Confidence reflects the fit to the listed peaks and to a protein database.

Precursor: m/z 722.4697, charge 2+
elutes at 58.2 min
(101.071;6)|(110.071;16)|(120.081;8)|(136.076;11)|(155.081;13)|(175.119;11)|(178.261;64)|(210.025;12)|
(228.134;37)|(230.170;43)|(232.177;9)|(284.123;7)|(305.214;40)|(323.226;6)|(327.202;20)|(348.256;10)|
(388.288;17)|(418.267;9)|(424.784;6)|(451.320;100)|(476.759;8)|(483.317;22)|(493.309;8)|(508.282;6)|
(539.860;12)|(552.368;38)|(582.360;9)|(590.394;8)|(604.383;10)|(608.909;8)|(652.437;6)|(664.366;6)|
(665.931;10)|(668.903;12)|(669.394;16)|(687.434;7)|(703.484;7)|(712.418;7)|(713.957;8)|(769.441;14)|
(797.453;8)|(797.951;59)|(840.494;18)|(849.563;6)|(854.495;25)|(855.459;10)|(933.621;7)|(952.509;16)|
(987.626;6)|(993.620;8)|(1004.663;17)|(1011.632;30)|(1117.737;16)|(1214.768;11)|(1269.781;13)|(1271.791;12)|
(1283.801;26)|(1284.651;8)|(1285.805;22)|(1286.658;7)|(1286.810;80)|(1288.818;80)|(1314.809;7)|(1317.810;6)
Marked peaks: 228.134 = b2, 305.214 = tag ion, 327.202 = b3, 451.320 = y1, 493.309 = b5-H2O, 590.394 = y2-NH3, 608.909 = y8++, 665.931 = y9++, 703.484 = y3-NH3, 713.957 = prec-NH3++, 933.621 = y5, 987.626 = y6-NH3, 993.620 = b9, 1004.663 = y6, 1117.737 = y7
Call: LNVLANVIRK[TMTpro]
Confidence: secure
Mods: a TMTpro tag on K10
Molecular formula: C59[13C]7H119N17[15N]2O16
Precursor error: -0.6 ppm
Bonds covered: 6 of 9
Residues the ladder does not order: N6-R9

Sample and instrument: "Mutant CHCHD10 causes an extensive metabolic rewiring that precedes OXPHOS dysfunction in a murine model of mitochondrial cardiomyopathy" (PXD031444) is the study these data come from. This one is from Mus musculus. Sample conditions: material: heart. The proteins were cleaved with trypsin. Acquisition details: instrument Orbitrap Fusion Lumos, fragmentation HCD.